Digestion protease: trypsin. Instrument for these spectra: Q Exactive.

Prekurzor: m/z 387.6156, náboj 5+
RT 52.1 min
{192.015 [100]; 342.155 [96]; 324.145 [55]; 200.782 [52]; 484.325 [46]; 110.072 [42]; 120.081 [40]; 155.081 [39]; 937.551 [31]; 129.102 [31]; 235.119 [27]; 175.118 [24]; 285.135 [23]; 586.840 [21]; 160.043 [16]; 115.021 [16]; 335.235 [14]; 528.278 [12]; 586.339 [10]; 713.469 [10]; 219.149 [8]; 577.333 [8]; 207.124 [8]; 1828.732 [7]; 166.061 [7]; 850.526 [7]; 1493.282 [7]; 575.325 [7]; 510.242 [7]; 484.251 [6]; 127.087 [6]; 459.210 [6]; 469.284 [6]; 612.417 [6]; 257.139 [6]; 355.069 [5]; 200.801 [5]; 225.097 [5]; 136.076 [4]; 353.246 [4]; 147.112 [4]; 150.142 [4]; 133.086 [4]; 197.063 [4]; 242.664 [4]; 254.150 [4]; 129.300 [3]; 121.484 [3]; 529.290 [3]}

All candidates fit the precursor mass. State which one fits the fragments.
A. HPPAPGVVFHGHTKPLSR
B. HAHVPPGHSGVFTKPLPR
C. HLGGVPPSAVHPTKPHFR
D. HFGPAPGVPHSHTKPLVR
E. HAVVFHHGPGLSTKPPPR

D, i.e. HFGPAPGVPHSHTKPLVR. Series b and y, matched ions: 3 for A, 1 for B, 1 for C, 13 for D and 1 for E.

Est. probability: 0.99
Labelled peaks: {"110.072": "imm. H", "120.081": "imm. F", "127.087": "internal GP-28", "155.081": "internal GP", "175.118": "y1", "207.124": "internal PH-28", "225.097": "internal HS", "235.119": "internal PH", "242.664": "y4^2", "254.150": "internal PGV", "257.139": "a2", "285.135": "b2", "324.145": "b3-18", "342.155": "b3", "459.210": "internal PHSH", "469.284": "y8^2", "484.251": "b14^3", "484.325": "y4", "510.242": "b5", "577.333": "y10-18^2", "586.339": "y10^2", "612.417": "y5", "713.469": "y6", "850.526": "y7", "937.551": "y8"}